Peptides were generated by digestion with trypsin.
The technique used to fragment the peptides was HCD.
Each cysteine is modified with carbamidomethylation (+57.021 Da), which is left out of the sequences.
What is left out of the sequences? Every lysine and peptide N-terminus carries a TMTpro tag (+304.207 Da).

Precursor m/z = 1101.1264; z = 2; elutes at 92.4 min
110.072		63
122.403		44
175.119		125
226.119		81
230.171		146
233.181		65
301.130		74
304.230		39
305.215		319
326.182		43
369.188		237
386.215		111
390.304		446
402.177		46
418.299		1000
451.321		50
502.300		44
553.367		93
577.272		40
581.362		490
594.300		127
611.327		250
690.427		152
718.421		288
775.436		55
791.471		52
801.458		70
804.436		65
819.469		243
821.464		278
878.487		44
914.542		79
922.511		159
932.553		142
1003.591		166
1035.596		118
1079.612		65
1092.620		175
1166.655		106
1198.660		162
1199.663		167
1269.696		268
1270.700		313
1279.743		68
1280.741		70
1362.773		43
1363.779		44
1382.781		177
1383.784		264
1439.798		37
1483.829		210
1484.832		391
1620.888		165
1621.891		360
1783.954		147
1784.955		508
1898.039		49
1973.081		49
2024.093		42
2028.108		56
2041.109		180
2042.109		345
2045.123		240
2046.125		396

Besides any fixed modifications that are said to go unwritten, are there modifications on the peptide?
Negative.

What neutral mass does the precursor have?
Evaluating 2 × (m/z − 1.00728) gives 2200.238 Da.

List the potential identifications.
IYHTIAYLTPLPQPNR, probability 99%

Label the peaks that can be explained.
175.119 [y1] | 386.215 [y3] | 611.327 [y5] | 821.464 [y7] | 922.511 [y8] | 1035.596 [y9] | 1198.660 [y10] | 1269.696 [y11] | 1382.781 [y12] | 1483.829 [y13] | 1620.888 [y14] | 1783.954 [y15] | 418.299 [b1] | 581.362 [b2] | 718.421 [b3] | 819.469 [b4] | 932.553 [b5] | 1003.591 [b6] | 1166.655 [b7] | 1279.743 [b8] | 369.188 [y3-17] | 594.300 [y5-17] | 804.436 [y7-17] | 801.458 [b4-18] | 914.542 [b5-18] | 1362.773 [b9-18] | 390.304 [a1] | 553.367 [a2] | 690.427 [a3] | 791.471 [a4] | 1092.620 [prec-17^2] | 226.119 [PQ internal] | 301.130 [YH internal] | 402.177 [YHT internal] | 110.072 [imm H] | 305.215 [whole tag] | 1199.663 [y10 iso1] | 1270.700 [y11 iso1] | 1280.741 [b8 iso1] | 1363.779 [b9-18 iso1] | 1383.784 [y12 iso1]

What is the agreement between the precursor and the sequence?
Against the calculated m/z of 1101.1237, the error is +2.4 ppm.